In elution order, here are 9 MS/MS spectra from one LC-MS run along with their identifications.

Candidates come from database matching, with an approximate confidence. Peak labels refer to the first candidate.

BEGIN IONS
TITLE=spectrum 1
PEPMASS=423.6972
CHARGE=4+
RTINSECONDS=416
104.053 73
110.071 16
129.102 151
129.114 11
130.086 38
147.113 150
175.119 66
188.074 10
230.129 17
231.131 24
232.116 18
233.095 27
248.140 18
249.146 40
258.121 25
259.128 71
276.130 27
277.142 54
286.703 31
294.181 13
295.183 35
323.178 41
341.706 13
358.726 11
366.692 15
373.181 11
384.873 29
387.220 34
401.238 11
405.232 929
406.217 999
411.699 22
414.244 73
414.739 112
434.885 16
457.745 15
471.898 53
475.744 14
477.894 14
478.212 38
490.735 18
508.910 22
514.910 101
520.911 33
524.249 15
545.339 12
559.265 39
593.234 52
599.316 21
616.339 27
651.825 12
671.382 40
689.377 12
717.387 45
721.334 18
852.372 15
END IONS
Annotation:
m/z 104.053: Imm-M
m/z 110.071: Imm-H
m/z 129.114: Imm-R
m/z 175.119: y(1)
m/z 233.095: a(2)
m/z 373.181: y(9)^3
m/z 411.699: b(7)-H2O^2
m/z 434.885: y(11)^3
m/z 477.894: y(12)^3
m/z 478.212: y(4)
m/z 490.735: y(8)^2
m/z 520.911: y(13)^3
m/z 559.265: y(9)^2
m/z 593.234: y(5)
m/z 651.825: y(11)^2
m/z 721.334: y(6)
m/z 852.372: y(7)
Candidate: MEEGKHKMKDACER
P(correct): 90%
Alternatives: nothing close
Elemental formula: C67H114N22O23S3
Calculated mass: 1690.7589 Da
Species: Akkermansia muciniphila
Precursor neutral mass: 1690.760 Da

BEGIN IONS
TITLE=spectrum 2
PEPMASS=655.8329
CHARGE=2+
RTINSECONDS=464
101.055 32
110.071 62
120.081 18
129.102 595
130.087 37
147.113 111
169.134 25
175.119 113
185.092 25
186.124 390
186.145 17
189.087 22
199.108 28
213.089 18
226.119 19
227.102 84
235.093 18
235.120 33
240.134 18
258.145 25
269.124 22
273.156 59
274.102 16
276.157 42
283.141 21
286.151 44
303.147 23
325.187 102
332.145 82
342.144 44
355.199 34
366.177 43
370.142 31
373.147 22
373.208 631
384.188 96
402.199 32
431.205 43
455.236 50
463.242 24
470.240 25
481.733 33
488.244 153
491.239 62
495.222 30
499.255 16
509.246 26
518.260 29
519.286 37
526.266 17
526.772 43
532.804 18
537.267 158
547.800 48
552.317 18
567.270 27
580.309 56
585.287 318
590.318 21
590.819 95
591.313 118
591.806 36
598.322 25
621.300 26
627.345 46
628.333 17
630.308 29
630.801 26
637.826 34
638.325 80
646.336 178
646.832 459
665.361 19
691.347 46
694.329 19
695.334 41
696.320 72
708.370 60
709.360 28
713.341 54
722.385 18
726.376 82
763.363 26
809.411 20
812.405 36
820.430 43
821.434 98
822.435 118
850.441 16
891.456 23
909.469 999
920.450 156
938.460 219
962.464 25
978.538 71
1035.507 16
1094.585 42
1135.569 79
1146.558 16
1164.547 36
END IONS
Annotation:
m/z 129.102: y(1)-H2O
m/z 130.087: y(1)-NH3
m/z 147.113: y(1)
m/z 185.092: internal-PD-CO
m/z 186.124: internal-GK
m/z 189.087: a(2)
m/z 199.108: internal-PE-CO
m/z 213.089: internal-PD
m/z 226.119: internal-QP
m/z 227.102: internal-PE
m/z 258.145: y(2)-H2O
m/z 273.156: internal-SGK
m/z 274.102: b(3)
m/z 276.157: y(2)
m/z 325.187: internal-PVQ
m/z 355.199: y(3)-H2O
m/z 373.208: y(3)
m/z 384.188: b(4)-H2O
m/z 402.199: b(4)
m/z 455.236: y(8)^2
m/z 488.244: y(4)
m/z 499.255: b(5)
m/z 509.246: b(10)-H2O^2
m/z 518.260: b(10)^2
m/z 519.286: y(9)^2
m/z 537.267: internal-PVQPD
m/z 547.800: y(10)^2
m/z 567.270: y(5)-H2O
m/z 580.309: b(6)-H2O
m/z 585.287: y(5)
m/z 591.313: y(11)^2
m/z 598.322: b(6)
m/z 646.832: prec-H2O^2
m/z 695.334: y(6)-H2O
m/z 696.320: y(6)-NH3
m/z 708.370: b(7)-H2O
m/z 709.360: b(7)-NH3
m/z 713.341: y(6)
m/z 726.376: b(7)
m/z 812.405: y(7)
m/z 891.456: y(8)-H2O
m/z 909.469: y(8)
m/z 920.450: b(9)-H2O
m/z 938.460: b(9)
m/z 1035.507: b(10)
m/z 1094.585: y(10)
m/z 1146.558: b(11)-H2O
m/z 1164.547: b(11)
Candidate: ESGKPVQPDPEK
P(correct): 99%
Alternatives: nothing close
Elemental formula: C56H91N15O21
Calculated mass: 1309.6514 Da
Species: Akkermansia muciniphila
Precursor neutral mass: 1309.651 Da

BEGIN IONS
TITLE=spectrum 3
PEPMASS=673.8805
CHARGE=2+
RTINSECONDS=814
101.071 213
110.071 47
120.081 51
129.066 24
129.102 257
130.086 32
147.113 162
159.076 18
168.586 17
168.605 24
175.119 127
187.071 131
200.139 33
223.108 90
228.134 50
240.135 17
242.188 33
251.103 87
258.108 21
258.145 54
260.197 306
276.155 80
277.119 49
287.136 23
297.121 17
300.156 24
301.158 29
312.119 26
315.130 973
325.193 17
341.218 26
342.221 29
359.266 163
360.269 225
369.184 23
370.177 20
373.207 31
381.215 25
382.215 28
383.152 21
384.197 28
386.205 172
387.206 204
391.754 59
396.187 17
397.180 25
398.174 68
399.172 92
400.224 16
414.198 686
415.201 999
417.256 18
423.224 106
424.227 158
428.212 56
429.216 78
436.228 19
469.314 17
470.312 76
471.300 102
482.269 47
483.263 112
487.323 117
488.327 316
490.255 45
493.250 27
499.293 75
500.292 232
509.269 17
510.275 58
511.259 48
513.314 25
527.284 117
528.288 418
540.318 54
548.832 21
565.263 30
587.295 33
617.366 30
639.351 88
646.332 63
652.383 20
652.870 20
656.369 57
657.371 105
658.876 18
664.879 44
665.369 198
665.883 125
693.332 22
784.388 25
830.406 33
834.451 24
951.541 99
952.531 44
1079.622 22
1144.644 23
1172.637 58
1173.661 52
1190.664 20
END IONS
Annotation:
m/z 175.119: y(1)
m/z 223.108: a(2)
m/z 251.103: b(2)
m/z 391.754: y(7)^2
m/z 513.314: y(5)
m/z 540.318: y(10)-NH3^2
m/z 548.832: y(10)^2
m/z 565.263: b(5)
m/z 652.383: y(6)-NH3
m/z 664.879: prec-H2O^2
m/z 665.369: prec-NH3^2
m/z 834.451: b(7)
m/z 951.541: y(9)-NH3
m/z 1144.644: a(11)
m/z 1172.637: b(11)
Candidate: SYKGEIRVPAAR
P(correct): 90%
Alternatives: nothing close
Elemental formula: C59H99N19O17
Calculated mass: 1345.7466 Da
Species: Akkermansia muciniphila
Precursor neutral mass: 1345.746 Da

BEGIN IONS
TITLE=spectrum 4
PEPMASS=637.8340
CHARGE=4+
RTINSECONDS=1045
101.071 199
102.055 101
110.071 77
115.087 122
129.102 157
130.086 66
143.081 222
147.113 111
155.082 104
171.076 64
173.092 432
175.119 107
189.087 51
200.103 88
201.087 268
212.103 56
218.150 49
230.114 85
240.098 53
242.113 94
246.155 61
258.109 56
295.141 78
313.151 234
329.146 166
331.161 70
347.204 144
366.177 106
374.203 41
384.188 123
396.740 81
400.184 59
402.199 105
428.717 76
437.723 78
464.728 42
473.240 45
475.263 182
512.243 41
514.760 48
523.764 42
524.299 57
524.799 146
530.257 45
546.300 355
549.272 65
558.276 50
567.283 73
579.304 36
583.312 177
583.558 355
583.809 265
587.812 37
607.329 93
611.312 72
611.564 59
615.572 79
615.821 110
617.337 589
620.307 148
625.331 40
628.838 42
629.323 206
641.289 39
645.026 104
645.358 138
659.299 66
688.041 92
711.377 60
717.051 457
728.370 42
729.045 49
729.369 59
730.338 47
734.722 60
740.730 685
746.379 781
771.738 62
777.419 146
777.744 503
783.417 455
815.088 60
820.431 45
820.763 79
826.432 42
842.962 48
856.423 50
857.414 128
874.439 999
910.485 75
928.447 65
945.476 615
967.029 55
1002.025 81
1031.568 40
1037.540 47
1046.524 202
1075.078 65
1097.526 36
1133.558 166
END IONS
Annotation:
m/z 101.071: Imm-Q
m/z 102.055: Imm-E
m/z 129.102: y(1)-H2O
m/z 130.086: y(1)-NH3
m/z 147.113: y(1)
m/z 173.092: a(2)
m/z 201.087: b(2)
m/z 218.150: y(2)
m/z 329.146: b(3)
m/z 396.740: y(7)^2
m/z 400.184: b(4)
m/z 587.812: y(21)^4
m/z 607.329: y(16)^3
m/z 625.331: y(11)^2
m/z 645.026: y(17)^3
m/z 645.358: y(17)^3+i
m/z 688.041: y(18)^3
m/z 717.051: y(19)^3
m/z 740.730: y(20)^3
m/z 783.417: y(21)^3
m/z 826.432: y(22)^3
m/z 910.485: y(16)^2
m/z 967.029: y(17)^2
m/z 1031.568: y(18)^2
m/z 1075.078: y(19)^2
Candidate: AEQASELASRQKEQAEYRAALAK
P(correct): 99%
Alternatives: nothing close
Elemental formula: C107H178N34O38
Calculated mass: 2547.3041 Da
Species: Akkermansia muciniphila
Precursor neutral mass: 2547.307 Da

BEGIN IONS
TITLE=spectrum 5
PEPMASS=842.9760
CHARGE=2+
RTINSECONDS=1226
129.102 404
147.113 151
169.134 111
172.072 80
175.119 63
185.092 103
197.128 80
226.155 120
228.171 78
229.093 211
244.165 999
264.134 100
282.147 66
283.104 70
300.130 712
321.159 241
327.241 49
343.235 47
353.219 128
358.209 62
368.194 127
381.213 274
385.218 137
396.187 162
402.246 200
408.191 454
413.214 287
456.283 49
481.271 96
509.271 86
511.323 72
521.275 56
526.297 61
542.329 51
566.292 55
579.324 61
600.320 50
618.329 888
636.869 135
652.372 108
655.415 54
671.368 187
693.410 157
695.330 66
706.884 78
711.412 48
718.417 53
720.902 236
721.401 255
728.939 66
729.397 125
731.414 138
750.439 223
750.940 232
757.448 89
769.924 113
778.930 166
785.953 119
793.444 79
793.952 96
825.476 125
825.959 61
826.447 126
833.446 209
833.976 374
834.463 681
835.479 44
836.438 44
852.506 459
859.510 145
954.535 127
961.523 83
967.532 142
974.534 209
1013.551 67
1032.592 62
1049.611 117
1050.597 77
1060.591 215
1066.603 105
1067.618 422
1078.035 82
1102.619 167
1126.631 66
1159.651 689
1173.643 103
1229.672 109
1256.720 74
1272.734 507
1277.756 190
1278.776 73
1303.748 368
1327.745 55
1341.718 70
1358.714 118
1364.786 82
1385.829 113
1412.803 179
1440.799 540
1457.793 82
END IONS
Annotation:
m/z 129.102: y(1)-H2O
m/z 147.113: y(1)
m/z 228.171: b(2)
m/z 327.241: b(3)
m/z 358.209: y(3)
m/z 456.283: b(4)
m/z 718.417: b(6)
m/z 729.397: y(12)^2
m/z 769.924: b(13)^2
m/z 793.444: y(13)^2
m/z 793.952: y(13)^2+i
m/z 833.446: b(7)
m/z 833.976: prec-H2O^2
m/z 834.463: prec-NH3^2
m/z 835.479: y(7)-NH3
m/z 852.506: y(7)
m/z 967.532: y(8)
m/z 1066.603: y(9)
m/z 1229.672: y(10)
m/z 1327.745: b(11)
m/z 1358.714: y(11)
m/z 1457.793: y(12)
Candidate: VKVEYVDPLRQPNK
P(correct): 95%
Alternatives: nothing close
Elemental formula: C76H125N21O22
Calculated mass: 1683.9308 Da
Species: Akkermansia muciniphila
Precursor neutral mass: 1683.937 Da

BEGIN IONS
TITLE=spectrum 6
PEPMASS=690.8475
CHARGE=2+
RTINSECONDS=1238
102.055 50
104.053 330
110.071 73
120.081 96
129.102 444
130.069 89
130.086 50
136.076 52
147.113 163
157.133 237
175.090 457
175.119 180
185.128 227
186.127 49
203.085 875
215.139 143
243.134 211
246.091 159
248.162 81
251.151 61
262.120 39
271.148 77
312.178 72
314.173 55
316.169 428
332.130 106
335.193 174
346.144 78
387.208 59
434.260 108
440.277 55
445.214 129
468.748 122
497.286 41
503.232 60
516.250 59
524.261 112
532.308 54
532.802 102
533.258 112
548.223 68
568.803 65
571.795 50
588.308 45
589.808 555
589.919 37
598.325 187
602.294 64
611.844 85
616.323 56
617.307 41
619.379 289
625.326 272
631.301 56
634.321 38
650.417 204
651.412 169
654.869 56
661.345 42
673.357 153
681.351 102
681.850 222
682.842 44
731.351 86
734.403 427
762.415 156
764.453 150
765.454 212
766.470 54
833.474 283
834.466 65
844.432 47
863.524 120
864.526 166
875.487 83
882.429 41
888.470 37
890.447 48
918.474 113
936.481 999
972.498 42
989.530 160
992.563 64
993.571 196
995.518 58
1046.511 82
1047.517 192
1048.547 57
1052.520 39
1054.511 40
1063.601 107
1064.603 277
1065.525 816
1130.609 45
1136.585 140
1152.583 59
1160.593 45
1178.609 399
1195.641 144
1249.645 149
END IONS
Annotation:
m/z 102.055: Imm-E
m/z 104.053: Imm-M
m/z 129.102: y(1)-H2O
m/z 130.086: y(1)-NH3
m/z 147.113: y(1)
m/z 157.133: internal-AL-CO
m/z 175.090: a(2)
m/z 185.128: internal-AL
m/z 203.085: b(2)
m/z 215.139: internal-LE-CO
m/z 243.134: internal-LE
m/z 248.162: y(2)
m/z 314.173: internal-ALE
m/z 316.169: b(3)
m/z 332.130: internal-ECV
m/z 335.193: y(3)
m/z 346.144: internal-LEC
m/z 434.260: y(4)
m/z 445.214: b(4)
m/z 468.748: y(9)^2
m/z 524.261: y(10)-H2O^2
m/z 548.223: b(5)
m/z 589.808: y(11)^2
m/z 616.323: y(12)-H2O^2
m/z 619.379: y(6)
m/z 625.326: y(12)^2
m/z 734.403: y(7)
m/z 833.474: y(8)
m/z 918.474: y(9)-H2O
m/z 936.481: y(9)
m/z 1046.511: b(10)
m/z 1047.517: y(10)-H2O
m/z 1065.525: y(10)
m/z 1160.593: y(11)-H2O
m/z 1178.609: y(11)
m/z 1249.645: y(12)
Candidate: MALECVDGKVSTK
P(correct): 99%
Alternatives: nothing close
Elemental formula: C57H101N15O20S2
Calculated mass: 1379.6789 Da
Species: Akkermansia muciniphila
Precursor neutral mass: 1379.680 Da

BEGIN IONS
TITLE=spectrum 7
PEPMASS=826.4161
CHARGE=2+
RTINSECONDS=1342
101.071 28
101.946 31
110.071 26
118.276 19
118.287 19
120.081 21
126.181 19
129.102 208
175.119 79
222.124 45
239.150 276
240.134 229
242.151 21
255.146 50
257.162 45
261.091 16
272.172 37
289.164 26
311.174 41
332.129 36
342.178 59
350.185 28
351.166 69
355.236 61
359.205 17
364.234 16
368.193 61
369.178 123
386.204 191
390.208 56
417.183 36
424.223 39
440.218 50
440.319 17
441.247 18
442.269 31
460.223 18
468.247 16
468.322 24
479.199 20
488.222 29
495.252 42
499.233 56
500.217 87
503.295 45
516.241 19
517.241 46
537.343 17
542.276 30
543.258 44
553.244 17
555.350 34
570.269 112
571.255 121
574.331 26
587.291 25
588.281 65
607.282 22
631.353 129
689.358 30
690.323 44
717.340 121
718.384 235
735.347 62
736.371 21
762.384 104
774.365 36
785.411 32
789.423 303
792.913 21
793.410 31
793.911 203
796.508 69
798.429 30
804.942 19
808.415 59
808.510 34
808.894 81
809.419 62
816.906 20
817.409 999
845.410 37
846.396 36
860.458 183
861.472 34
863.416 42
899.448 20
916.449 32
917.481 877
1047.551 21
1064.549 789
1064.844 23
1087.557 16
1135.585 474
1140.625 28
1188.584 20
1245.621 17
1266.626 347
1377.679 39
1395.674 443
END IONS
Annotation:
m/z 101.071: a(1)
m/z 120.081: Imm-F
m/z 175.119: y(1)
m/z 239.150: b(2)-H2O
m/z 240.134: b(2)-NH3
m/z 242.151: internal-GAL
m/z 257.162: b(2)
m/z 261.091: internal-EM
m/z 289.164: y(2)
m/z 332.129: internal-EMA
m/z 368.193: b(3)-H2O
m/z 369.178: b(3)-NH3
m/z 386.204: b(3)
m/z 390.208: y(3)
m/z 460.223: internal-KEMA
m/z 479.199: internal-EMAF
m/z 499.233: b(4)-H2O
m/z 500.217: b(4)-NH3
m/z 503.295: y(4)
m/z 517.241: b(4)
m/z 570.269: b(5)-H2O
m/z 571.255: b(5)-NH3
m/z 574.331: y(5)
m/z 588.281: b(5)
m/z 631.353: y(6)
m/z 717.340: b(6)-H2O
m/z 718.384: y(7)
m/z 735.347: b(6)
m/z 762.384: y(15)^2
m/z 774.365: b(7)-H2O
m/z 789.423: y(8)
m/z 817.409: prec-H2O^2
m/z 860.458: y(9)
m/z 863.416: b(8)
m/z 917.481: y(10)
m/z 1064.549: y(11)
m/z 1135.585: y(12)
m/z 1266.626: y(13)
m/z 1395.674: y(14)
Candidate: QKEMAFGAASGALTNR
P(correct): 99%
Alternatives: nothing close
Elemental formula: C69H114N22O23S
Calculated mass: 1650.8148 Da
Species: Akkermansia muciniphila
Precursor neutral mass: 1650.818 Da

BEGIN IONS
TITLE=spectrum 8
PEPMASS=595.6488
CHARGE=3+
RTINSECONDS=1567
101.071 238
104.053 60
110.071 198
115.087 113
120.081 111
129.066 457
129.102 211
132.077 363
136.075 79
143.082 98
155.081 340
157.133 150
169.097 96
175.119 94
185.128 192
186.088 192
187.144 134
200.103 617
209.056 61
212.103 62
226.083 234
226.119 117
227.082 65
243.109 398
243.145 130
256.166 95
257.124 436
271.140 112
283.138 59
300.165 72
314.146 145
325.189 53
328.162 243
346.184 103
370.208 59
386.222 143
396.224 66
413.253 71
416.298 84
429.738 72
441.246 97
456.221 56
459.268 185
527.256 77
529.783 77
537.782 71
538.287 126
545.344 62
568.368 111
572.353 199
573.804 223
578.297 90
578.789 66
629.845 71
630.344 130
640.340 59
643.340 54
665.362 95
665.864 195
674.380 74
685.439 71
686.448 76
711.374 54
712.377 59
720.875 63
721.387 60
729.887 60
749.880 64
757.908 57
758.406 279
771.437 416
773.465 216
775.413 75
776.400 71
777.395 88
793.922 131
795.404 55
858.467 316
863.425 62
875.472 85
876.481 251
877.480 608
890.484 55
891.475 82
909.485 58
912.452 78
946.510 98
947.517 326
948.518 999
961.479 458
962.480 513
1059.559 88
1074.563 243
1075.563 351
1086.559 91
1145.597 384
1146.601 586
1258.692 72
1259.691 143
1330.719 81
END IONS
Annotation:
m/z 101.071: a(2)
m/z 129.066: b(2)
m/z 129.102: y(1)-H2O
m/z 200.103: b(3)
m/z 243.145: a(4)
m/z 256.166: internal-AIA
m/z 257.124: internal-AGQ
m/z 271.140: b(4)
m/z 300.165: a(5)
m/z 328.162: b(5)
m/z 370.208: internal-GQAI
m/z 386.222: y(6)^2
m/z 416.298: y(3)
m/z 429.738: y(7)^2
m/z 456.221: b(6)
m/z 527.256: b(7)
m/z 537.782: y(9)^2
m/z 545.344: y(4)
m/z 629.845: y(11)^2
m/z 640.340: b(8)
m/z 665.362: y(12)^2
m/z 674.380: y(5)
m/z 711.374: b(9)
m/z 720.875: y(13)-NH3^2
m/z 757.908: y(14)^2
m/z 771.437: y(6)
m/z 858.467: y(7)
m/z 961.479: y(8)
m/z 962.480: y(8)+i
m/z 1074.563: y(9)
m/z 1145.597: y(10)
m/z 1258.692: y(11)
Candidate: AGAAGQAIALCSPEEIRK
P(correct): 99%
Alternatives: nothing close
Elemental formula: C75H129N23O25S
Calculated mass: 1783.9251 Da
Species: Akkermansia muciniphila
Precursor neutral mass: 1783.925 Da

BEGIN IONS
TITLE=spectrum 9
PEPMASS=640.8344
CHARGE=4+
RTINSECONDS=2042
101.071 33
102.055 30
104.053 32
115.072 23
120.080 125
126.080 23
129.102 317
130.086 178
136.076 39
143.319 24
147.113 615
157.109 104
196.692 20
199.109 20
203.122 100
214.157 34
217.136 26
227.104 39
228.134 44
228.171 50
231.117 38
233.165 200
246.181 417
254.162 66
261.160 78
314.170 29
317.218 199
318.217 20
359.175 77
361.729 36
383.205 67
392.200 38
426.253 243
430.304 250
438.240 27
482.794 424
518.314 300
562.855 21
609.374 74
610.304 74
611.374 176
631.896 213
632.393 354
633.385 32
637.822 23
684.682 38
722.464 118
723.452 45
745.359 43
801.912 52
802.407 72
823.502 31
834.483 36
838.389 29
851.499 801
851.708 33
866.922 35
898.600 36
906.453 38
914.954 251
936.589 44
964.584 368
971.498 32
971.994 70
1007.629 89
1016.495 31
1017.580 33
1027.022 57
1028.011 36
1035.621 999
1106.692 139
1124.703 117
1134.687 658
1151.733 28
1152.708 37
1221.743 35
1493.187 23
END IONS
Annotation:
m/z 101.071: Imm-Q
m/z 102.055: Imm-E
m/z 104.053: Imm-M
m/z 120.080: Imm-F
m/z 129.102: y(1)-H2O
m/z 130.086: y(1)-NH3
m/z 136.076: Imm-Y
m/z 147.113: y(1)
m/z 233.165: a(2)
m/z 261.160: b(2)
m/z 392.200: b(3)
m/z 438.240: y(4)
m/z 610.304: y(16)^3
m/z 745.359: y(13)^2
m/z 801.912: y(14)^2
m/z 802.407: y(14)^2+i
m/z 906.453: y(16)-NH3^2
m/z 914.954: y(16)^2
m/z 971.498: y(17)^2
m/z 971.994: y(17)^2+i
m/z 1016.495: y(9)
m/z 1027.022: y(18)-NH3^2
Candidate: FIMVQLPELTDEKSEAYKAGYK
P(correct): 90%
Alternatives: nothing close
Elemental formula: C117H182N26O36S
Calculated mass: 2559.2931 Da
Species: Akkermansia muciniphila
Precursor neutral mass: 2559.308 Da
Apparently also in the isolation window: RPELLLELAVK/2 at m/z 640.90, with y(2) 246.181, b(2) 254.162, y(3) 317.218, b(3) 383.205, y(4) 430.304, b(5) 609.374, b(7) 851.499, y(8) 898.600, b(8) 964.584, b(9) 1035.621, b(10) 1134.687

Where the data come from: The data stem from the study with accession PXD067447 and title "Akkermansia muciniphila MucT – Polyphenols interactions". The material is from Akkermansia muciniphila ATCC BAA-835. The study examines how the gut bacterium Akkermansia muciniphila MucT adapts at the proteome level to dietary proanthocyanidins, with attention to iron acquisition and xenosiderophore uptake. Cultures were grown in basal medium with cranberry PACs, grape skin PACs, urolithin A or a vehicle control, in triplicate, and harvested after 12 and 21 hours. Sample details: strain: MucT (ATCC BAA-835); material: cells; medium: basal medium; treatment: vehicle control; time: 12 h. Proteolysis: trypsin. MS2 spectra: HCD, acquired on Orbitrap Exploris 480.